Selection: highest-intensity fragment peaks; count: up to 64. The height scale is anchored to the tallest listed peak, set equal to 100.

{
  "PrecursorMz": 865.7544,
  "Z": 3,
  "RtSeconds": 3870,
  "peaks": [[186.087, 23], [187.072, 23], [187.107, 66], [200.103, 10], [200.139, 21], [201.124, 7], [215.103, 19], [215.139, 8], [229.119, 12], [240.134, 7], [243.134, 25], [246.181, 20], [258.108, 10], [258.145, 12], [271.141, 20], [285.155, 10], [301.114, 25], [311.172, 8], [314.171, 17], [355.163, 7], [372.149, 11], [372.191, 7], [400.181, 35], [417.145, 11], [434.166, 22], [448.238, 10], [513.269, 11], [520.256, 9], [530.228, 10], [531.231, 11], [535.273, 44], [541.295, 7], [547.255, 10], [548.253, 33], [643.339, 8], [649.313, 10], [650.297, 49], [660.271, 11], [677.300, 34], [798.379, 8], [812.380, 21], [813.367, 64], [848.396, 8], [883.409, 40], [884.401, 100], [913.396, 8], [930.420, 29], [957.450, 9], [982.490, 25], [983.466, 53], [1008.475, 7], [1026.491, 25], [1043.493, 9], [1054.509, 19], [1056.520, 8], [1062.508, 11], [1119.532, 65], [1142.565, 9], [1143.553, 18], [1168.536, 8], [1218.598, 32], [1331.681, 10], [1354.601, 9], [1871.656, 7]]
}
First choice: SVANSQDIDLVVDANAVAYN(+0.98)SSDVK - very strong, 98%
Modifications: deamidation on N20 | Chemical formula: C109H175N29O44 | Error: +2.5 ppm | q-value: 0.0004 | Source protein: Chaperone protein Skp (skp, P0AEU9) | Species: Escherichia coli | Precursor neutral mass: 2594.241 Da | Residues whose order the peaks leave open: S1-V2, S5-D9, D13-A14, S22-D23, V24-K25
Matched peaks:
246.181	y2
448.238	y4
535.273	y5
650.297	y6
813.367	y7
884.401	y8
983.466	y9
1054.509	y10
1168.536	y11
1354.601	y13
187.107	b2
258.145	b3
372.191	b4
930.420	b9
1043.493	b10
1142.565	b11
240.134	b3-H2O
355.163	b4-NH3
913.396	b9-NH3
1026.491	b10-NH3
186.087	internal AN
187.072	internal DA
201.124	internal DI-CO
215.103	internal VD
229.119	internal DI
285.155	internal VAN
301.114	internal DAN
314.171	internal VVD
372.149	internal DANA
400.181	internal VDAN

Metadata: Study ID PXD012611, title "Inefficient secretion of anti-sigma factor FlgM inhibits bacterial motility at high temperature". The sample was taken from Escherichia coli. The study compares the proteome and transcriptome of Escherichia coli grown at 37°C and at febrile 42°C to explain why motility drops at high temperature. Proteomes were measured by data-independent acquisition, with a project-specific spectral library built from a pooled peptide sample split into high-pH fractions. Sample conditions: run type: fraction series; material: cells; pool: peptides of all growth temperatures (37°C and 42°C); extract: high pH reversed-phase peptide fraction. The proteins had been digested by trypsin. The instrument in this experiment was Q Exactive.